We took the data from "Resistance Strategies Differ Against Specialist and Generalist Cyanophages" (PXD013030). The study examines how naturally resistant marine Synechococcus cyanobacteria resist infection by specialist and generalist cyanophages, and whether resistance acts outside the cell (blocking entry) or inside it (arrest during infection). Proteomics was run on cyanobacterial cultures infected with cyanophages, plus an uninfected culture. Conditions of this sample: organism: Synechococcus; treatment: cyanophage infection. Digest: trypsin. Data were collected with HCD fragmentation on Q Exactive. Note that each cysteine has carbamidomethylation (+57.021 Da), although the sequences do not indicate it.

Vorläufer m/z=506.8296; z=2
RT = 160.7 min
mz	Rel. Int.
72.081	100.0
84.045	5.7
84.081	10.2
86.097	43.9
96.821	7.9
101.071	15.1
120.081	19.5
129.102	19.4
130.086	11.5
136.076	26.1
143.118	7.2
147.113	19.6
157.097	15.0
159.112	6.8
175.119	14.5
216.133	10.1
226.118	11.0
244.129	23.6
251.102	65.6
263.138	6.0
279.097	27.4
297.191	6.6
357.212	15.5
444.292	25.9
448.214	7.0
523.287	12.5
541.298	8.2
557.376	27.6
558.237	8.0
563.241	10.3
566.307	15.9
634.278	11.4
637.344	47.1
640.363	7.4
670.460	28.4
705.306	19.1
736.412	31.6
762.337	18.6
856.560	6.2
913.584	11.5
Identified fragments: 72.081 Imm-V, 86.097 Imm-L/I, 129.102 a2, 157.097 b2, 175.119 y1, 216.133 a3, 226.118 b3-H2O, 244.129 b3, 357.212 int GSVL, 444.292 y4, 557.376 y5, 670.460 y6, 856.560 y8, 913.584 y9
Top candidate: VGSVLLGVLR (almost certain)
PTMs: none
Chemical formula: C46H85N13O12
Monoisotopic mass: 1011.6441 Da
Precursor mass error: +0.6 ppm
Explained intensity: 45%
Bonds covered: 7 of 9
Observed mass: 1011.645 Da
Residues whose order the peaks leave open: G7-L9